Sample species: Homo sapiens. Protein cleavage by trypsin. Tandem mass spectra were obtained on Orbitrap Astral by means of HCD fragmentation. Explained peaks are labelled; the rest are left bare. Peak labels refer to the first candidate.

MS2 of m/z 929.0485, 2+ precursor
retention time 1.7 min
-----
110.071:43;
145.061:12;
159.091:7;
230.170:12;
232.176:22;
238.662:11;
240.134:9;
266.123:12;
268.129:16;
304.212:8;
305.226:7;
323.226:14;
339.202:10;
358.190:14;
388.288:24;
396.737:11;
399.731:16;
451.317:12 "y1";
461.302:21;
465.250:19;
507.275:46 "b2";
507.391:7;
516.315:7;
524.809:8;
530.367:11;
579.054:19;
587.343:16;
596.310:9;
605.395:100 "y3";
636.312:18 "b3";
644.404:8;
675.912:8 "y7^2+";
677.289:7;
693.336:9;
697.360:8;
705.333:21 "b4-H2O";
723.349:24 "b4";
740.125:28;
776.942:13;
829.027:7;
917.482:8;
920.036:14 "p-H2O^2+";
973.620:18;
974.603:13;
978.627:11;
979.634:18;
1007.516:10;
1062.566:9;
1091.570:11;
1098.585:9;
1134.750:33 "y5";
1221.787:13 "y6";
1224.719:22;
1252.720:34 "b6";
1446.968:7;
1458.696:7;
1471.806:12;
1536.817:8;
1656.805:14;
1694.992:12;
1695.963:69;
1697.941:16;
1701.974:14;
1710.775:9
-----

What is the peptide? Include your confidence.
[+304.2071]-SDESPK[+304.2071]PGK[+304.2071]
Estimated probability: 99%
Other contenders: none

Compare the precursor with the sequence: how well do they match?
Calc. m/z 929.0485, error 0.0 ppm.

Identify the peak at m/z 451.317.
Assignment for m/z 451.317: y1, i.e. the last residue (K), charge 1+.

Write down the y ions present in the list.
y1, y3, y5, y6 and y7.